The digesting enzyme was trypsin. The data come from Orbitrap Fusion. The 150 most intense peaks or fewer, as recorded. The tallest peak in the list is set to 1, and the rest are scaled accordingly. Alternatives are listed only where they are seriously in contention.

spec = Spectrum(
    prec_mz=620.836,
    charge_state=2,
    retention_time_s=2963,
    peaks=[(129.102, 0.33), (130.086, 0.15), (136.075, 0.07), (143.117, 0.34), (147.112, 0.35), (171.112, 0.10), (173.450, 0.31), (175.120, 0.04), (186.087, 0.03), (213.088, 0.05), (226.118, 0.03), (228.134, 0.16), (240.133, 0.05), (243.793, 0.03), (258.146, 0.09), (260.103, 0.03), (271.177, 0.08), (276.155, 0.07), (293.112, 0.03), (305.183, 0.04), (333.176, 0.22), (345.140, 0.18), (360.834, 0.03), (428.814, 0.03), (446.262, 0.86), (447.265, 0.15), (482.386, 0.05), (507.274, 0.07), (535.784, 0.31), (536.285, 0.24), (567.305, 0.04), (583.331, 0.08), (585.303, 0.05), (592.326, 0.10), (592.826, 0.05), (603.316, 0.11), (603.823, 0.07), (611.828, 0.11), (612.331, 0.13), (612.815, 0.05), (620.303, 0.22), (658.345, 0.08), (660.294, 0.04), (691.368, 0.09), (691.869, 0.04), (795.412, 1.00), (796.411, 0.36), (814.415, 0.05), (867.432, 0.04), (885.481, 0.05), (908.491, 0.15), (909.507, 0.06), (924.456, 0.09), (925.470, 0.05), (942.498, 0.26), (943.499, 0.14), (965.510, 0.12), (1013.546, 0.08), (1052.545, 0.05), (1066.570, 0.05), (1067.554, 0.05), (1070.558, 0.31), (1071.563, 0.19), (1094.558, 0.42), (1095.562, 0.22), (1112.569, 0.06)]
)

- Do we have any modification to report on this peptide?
  No, nothing to report.

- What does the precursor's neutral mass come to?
  Computed: 1239.657 Da. Method: (m/z − 1.00728) × 2.

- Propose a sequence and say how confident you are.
  GLGAGARPDIGEK - 0.99

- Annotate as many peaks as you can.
  129.102,y1-H2O
130.086,y1-NH3
143.117,a2
147.112,y1
171.112,b2
186.087,internal-GAG
213.088,internal-PD
228.134,b3
258.146,y2-H2O
276.155,y2
333.176,y3
446.262,y4
447.265,y4+i
507.274,y10^2
535.784,y11^2
536.285,y11^2+i
583.331,b7
592.326,y12^2
592.826,y12^2+i
611.828,precursor-H2O^2
612.331,precursor-NH3^2
658.345,y6
795.412,b9
796.411,b9+i
885.481,y8
908.491,b10
942.498,y9
943.499,y9+i
965.510,b11
1013.546,y10
1052.545,y11-H2O
1066.570,a12
1070.558,y11
1071.563,y11+i
1094.558,b12
1095.562,b12+i

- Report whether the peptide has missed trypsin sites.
  No, none.

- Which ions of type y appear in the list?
  y1, y2, y3, y4, y6, y8, y9, y10, y11 and y12.

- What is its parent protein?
  Cell division protein FtsZ (ftsZ, A0ABV1D9E2, Enterocloster hominis), residues 69 to 81.